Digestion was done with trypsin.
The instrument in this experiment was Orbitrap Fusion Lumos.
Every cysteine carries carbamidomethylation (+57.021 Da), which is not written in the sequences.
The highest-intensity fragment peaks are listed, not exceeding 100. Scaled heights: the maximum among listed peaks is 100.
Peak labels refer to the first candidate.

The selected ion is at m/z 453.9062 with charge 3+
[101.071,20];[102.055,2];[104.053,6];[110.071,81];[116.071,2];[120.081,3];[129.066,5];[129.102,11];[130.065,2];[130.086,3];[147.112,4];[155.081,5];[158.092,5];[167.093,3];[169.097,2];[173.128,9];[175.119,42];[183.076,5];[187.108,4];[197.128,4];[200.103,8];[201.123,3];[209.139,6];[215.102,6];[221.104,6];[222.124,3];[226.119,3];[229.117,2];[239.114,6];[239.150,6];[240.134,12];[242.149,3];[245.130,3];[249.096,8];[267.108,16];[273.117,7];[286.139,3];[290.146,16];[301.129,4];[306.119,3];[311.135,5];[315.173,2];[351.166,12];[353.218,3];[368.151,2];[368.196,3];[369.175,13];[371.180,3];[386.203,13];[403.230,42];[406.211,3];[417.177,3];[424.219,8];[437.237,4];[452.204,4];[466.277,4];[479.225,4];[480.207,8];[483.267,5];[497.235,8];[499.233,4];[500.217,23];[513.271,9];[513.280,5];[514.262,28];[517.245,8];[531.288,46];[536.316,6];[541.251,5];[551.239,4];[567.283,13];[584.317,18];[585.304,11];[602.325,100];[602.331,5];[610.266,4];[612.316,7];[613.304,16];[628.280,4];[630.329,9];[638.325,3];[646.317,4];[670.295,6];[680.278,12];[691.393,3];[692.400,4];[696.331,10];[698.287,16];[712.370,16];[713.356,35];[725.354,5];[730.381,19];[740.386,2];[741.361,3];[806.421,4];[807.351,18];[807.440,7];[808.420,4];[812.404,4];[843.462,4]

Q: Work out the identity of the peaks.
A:
175.12	y1
290.15	y2
403.23	y3
531.29	y4
602.33	y5
730.38	y6
843.46	y7
386.20	b3
517.25	b4
630.33	b5
158.09	y1-NH3
273.12	y2-NH3
513.28	y4-H2O
514.26	y4-NH3
584.32	y5-H2O
585.30	y5-NH3
712.37	y6-H2O
713.36	y6-NH3
239.15	b2-H2O
240.13	b2-NH3
120.08	b2-H2O²⁺
368.20	b3-H2O
369.18	b3-NH3
499.23	b4-H2O
500.22	b4-NH3
612.32	b5-H2O
613.30	b5-NH3
741.36	b6-NH3
371.18	b6-NH3²⁺
812.40	b7-NH3
406.21	b7-H2O²⁺
101.07	a1
602.33	a5
200.10	internal-QA
201.12	internal-LD-CO
229.12	internal-LD
242.15	internal-LQ
245.13	internal-ML
102.06	imm E
104.05	imm M

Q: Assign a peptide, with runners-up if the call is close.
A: QKEMLQAQLDR 99%